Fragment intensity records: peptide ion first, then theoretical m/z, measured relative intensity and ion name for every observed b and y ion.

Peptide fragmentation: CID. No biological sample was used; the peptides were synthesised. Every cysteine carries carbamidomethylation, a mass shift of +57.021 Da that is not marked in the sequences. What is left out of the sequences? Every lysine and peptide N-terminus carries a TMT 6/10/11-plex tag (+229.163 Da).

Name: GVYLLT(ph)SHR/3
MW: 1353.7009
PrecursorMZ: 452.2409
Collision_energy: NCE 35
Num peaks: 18
156.593 1 y2++
175.119 7 y1
200.109 14 y3++
287.192 1 b1
290.616 6 y4++
312.178 15 y2
347.158 16 y5++
386.260 11 b2
399.210 35 y3
403.700 17 y6++
485.231 3 y7++
549.323 61 b3
580.224 33 y4
590.802 11 b8++
662.407 100 b4
693.308 18 y5
775.492 6 b5
806.392 2 y6

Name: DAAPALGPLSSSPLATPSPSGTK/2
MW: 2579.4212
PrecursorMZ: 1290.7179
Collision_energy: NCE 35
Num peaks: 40
376.276 3 y1
416.234 9 b2
477.323 2 y2
487.271 24 b3
534.345 4 y3
584.324 5 b4
621.377 3 y4
655.361 22 b5
718.430 37 y5
768.445 31 b6
805.462 9 y6
825.467 20 b7
878.488 3 y16++
902.514 100 y7
906.999 4 y17++
922.520 2 b8
963.541 2 y18++
1003.562 42 y8
1035.604 12 b9
1047.586 18 y20++
1074.599 24 y9
1083.104 1 y21++
1118.623 2 y22++
1122.636 11 b10
1187.683 4 y10
1209.668 8 b11
1296.700 7 b12
1371.768 15 y12
1393.752 1 b13
1458.800 13 y13
1506.837 11 b14
1545.832 12 y14
1577.874 22 b15
1658.916 1 y15
1678.921 23 b16
1755.969 15 y16
1812.990 26 y17
1863.006 5 b18
1926.074 7 y18
1997.112 1 y19

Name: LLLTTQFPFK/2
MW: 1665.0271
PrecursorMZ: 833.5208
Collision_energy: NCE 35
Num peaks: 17
343.254 25 b1
376.276 17 y1
456.338 44 b2
523.344 4 y2
569.422 43 b3
620.397 100 y3
670.470 29 b4
767.465 52 y4
771.518 15 b5
895.524 17 y5
899.576 44 b6
996.572 33 y6
1046.645 60 b7
1097.619 56 y7
1210.703 33 y8
1290.766 6 b9
1323.787 31 y9

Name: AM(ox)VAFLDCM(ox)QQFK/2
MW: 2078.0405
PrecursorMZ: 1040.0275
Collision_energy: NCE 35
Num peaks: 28
301.207 5 b1
376.276 32 y1
448.243 8 b2
523.344 28 y2
547.311 17 b3
601.281 1 y7++
618.348 31 b4
651.403 14 y3
765.417 31 b5
766.876 10 y10++
779.461 14 y4
816.410 3 y11++
878.501 33 b6
889.927 2 y12++
926.497 9 y5
993.528 100 b7
1086.527 80 y6
1153.558 7 b8
1201.554 40 y7
1300.594 6 b9
1314.638 30 y8
1428.652 11 b10
1461.707 27 y9
1532.744 25 y10
1556.711 9 b11
1631.812 8 y11
1703.779 11 b12
1778.848 4 y12

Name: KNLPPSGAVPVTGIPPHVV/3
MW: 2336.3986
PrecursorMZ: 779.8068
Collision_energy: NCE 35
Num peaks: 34
351.239 2 b2++
354.214 6 y3
407.781 9 b3++
451.266 3 y4
456.308 3 b4++
508.300 2 y10++
548.319 68 y5
576.861 6 b7++
587.428 4 b1
593.353 2 y12++
612.379 36 b8++
621.864 2 y13++
661.913 100 b9++
665.380 2 y14++
701.471 9 b2
710.440 5 b10++
713.906 6 y15++
718.425 4 y7
759.974 14 b11++
762.433 10 y16++
810.498 10 b12++
814.555 14 b3
819.472 4 y8
839.009 53 b13++
875.996 1 y18++
895.551 100 b14++
944.077 1 b15++
1015.594 18 y10
1061.133 2 b17++
1114.662 1 y11
1223.751 3 b8
1322.820 21 b9
1426.805 1 y15
1523.858 3 y16

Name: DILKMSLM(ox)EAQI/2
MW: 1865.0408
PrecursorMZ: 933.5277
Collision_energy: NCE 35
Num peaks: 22
345.197 7 b1
458.281 3 b2
460.240 2 y4
571.365 4 b3
573.852 5 b6++
630.393 9 b7++
703.911 6 b8++
704.891 3 y10++
761.433 2 y11++
768.432 33 b9++
803.951 35 b10++
807.392 1 y7
867.980 100 b11++
1059.664 6 b5
1146.696 4 b6
1259.780 8 b7
1295.690 4 y9
1406.815 2 b8
1408.774 2 y10
1521.858 4 y11
1535.858 1 b9
1606.895 3 b10

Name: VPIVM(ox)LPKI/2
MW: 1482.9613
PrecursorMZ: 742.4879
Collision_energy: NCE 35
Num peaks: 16
329.239 62 b1
426.291 1 b2
473.304 2 y6++
489.360 1 y2
539.375 5 b3
578.372 34 y8++
586.413 39 y3
638.444 10 b4
676.941 13 b8++
699.497 10 y4
785.479 5 b5
846.532 9 y5
898.563 9 b6
945.600 7 y6
1058.684 1 y7
1155.737 100 y8